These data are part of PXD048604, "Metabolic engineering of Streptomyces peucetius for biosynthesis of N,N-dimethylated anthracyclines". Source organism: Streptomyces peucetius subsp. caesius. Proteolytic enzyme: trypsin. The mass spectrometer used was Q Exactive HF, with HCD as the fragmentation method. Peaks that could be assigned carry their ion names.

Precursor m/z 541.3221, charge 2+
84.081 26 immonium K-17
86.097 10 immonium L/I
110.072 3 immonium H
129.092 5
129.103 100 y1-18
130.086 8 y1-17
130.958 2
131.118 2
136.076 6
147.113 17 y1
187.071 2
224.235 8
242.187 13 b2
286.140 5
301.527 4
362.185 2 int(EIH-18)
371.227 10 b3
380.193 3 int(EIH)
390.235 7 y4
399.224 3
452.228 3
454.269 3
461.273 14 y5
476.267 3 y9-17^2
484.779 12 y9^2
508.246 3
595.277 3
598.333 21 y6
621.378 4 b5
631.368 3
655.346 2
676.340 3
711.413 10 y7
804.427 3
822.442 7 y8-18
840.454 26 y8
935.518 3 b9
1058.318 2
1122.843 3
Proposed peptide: LKEIHAGSVK (prob. 99%)
Chemical formula: C48H84N14O14 | Calculated mass: 1080.6291 Da | Error: +0.5 ppm | Matched intensity: 83% | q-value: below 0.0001 | Protein match: Bacterial proteasome activator (OGH68_18915, A0ABY6IHT4) | Location: 74-83 | Organism: Streptomyces peucetius | Neutral mass: 1080.630 Da